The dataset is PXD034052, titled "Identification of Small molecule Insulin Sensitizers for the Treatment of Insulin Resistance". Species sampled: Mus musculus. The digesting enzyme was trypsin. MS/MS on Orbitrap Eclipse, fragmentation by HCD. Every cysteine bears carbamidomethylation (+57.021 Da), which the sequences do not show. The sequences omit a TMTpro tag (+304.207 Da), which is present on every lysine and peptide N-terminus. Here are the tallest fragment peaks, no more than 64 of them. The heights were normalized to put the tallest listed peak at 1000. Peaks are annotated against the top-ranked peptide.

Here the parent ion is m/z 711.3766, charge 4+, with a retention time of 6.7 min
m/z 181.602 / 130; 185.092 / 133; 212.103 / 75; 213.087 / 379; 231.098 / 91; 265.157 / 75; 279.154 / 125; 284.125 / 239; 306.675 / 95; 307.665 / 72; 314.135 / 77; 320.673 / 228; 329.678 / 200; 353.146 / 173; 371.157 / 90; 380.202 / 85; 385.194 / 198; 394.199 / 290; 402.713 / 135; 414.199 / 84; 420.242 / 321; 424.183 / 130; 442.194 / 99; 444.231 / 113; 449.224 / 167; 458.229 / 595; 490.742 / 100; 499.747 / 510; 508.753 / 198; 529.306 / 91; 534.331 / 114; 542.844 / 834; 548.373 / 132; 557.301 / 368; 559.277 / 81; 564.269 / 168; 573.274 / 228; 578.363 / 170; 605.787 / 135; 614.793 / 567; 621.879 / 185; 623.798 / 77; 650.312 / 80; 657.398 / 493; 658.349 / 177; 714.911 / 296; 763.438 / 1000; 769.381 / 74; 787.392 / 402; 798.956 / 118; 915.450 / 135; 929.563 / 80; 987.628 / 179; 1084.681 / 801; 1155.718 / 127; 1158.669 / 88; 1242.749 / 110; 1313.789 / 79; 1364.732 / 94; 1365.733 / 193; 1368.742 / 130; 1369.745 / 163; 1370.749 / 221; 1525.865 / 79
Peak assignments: 548.373 -> y2 +PK; 987.628 -> y6; 1084.681 -> y7 +P; 542.844 -> y7++; 1155.718 -> y8 +A; 578.363 -> y8++; 1242.749 -> y9 +S; 621.879 -> y9++; 1313.789 -> y10 +A; 657.398 -> y10++; 714.911 -> y11++ +D; 1525.865 -> y12 +P; 763.438 -> y12++; 798.956 -> y13++ +A; 420.242 -> b1 +D; 557.301 -> b2 +H; 279.154 -> b2++; 658.349 -> b3 +T; 329.678 -> b3++; 787.392 -> b4 +E; 394.199 -> b4++; 915.450 -> b5 +Q; 458.229 -> b5++; 508.753 -> b6++ +T; 573.274 -> b7++ +E; 623.798 -> b8++ +T; 534.331 -> y7-NH3++; 320.673 -> b3-H2O++; 769.381 -> b4-H2O; 385.194 -> b4-H2O++; 449.224 -> b5-H2O++; 499.747 -> b6-H2O++; 564.269 -> b7-H2O++; 614.793 -> b8-H2O++; 650.312 -> b9-H2O++; 529.306 -> a2; 185.092 -> internal PS; 213.087 -> internal PD; 231.098 -> internal TE; 284.125 -> internal APD; 371.157 -> internal PDAS; 442.194 -> internal PDASA
Sequences that fit:
#1 DHTEQTETAPDASAPPSVRPK - 0.99
Formula: C109[13C]14H198N30[15N]4O42
Calculated monoisotopic mass: 2841.4754 Da
Precursor error: +0.7 ppm
Bond coverage: 16 of 20
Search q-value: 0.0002
Source protein: (E3-independent) E2 ubiquitin-conjugating enzyme UBE2O (Ube2o, Q6ZPJ3)
Protein positions: 1211-1231
Organism: Mus musculus
Precursor neutral mass: 2841.477 Da